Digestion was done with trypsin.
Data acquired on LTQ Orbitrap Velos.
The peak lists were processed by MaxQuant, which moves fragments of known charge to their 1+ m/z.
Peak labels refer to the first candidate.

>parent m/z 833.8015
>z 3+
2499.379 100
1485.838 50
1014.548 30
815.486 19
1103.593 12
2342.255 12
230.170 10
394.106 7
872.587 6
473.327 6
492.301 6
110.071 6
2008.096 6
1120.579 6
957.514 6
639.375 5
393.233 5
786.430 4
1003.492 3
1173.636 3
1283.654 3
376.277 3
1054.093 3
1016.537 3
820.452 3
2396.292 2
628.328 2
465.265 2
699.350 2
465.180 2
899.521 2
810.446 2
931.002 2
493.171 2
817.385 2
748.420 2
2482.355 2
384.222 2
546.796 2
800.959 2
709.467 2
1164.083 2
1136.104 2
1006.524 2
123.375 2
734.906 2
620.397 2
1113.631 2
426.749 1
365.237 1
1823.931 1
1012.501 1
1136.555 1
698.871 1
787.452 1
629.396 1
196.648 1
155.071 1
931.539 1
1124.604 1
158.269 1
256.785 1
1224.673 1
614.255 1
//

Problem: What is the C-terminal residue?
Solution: Residue: lysine (K).

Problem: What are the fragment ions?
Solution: precursor = 2499.379, y10 = 1485.838, b6 = 1014.548, intact tag = 230.170, y5 = 872.587, b2 = 492.301, y14 = 2008.096, b3 = 639.375, b1 = 393.233, b4 = 786.430, y1 = 376.277, y15²⁺ = 1054.093, b5 = 899.521, y13²⁺ = 931.002, y10-NH3²⁺ = 734.906, a1 = 365.237, y3-NH3 = 629.396, internal PC[Propionamide]NLD = 614.255

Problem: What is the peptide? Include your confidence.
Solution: [TMT6plex]-YVFFLDPC[Propionamide]NLDLINRK[TMT6plex]
Match confidence: very strong, 99%

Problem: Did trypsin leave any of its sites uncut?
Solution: The chain stayed uncut after R15, which makes 1.

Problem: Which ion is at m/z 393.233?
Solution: The ion at m/z 393.233 is b1, corresponding to the first residue (Y), charge 1+.